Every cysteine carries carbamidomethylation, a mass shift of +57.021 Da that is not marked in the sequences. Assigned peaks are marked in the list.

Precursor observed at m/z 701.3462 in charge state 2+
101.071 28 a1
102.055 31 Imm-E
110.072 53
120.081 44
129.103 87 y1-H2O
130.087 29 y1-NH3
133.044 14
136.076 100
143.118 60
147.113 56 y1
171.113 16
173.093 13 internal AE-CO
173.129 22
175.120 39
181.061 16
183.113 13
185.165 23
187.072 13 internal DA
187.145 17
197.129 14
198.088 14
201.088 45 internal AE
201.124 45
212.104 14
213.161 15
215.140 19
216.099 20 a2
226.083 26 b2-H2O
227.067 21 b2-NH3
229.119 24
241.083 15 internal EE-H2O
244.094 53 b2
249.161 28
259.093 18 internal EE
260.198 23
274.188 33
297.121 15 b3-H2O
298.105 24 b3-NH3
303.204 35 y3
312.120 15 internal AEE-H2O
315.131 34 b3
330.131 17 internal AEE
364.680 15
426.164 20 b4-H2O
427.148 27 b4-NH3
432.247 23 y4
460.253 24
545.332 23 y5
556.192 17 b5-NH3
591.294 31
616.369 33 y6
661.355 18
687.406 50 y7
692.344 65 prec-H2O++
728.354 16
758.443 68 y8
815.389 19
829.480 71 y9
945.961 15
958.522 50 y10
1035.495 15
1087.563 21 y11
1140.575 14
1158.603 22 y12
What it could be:
1) QDAEEAAAALEGVK | very strong, 99%
Chemical formula: C58H96N16O24; Theoretical neutral mass: 1400.6783 Da; Intensity explained: 57%; Measured neutral mass: 1400.678 Da; Residues whose order the peaks leave open: Q1-D2, G12-V13

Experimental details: Sample details: organism: mouse cecal microbiota; treatment: 100% U-13C glucose labelling; medium: deoxygenated M9 medium with 0.3 g/L sodium thioglycolate; setting: anaerobic incubation. The proteins had been digested by trypsin. MS/MS on Orbitrap Fusion Lumos, fragmentation by HCD.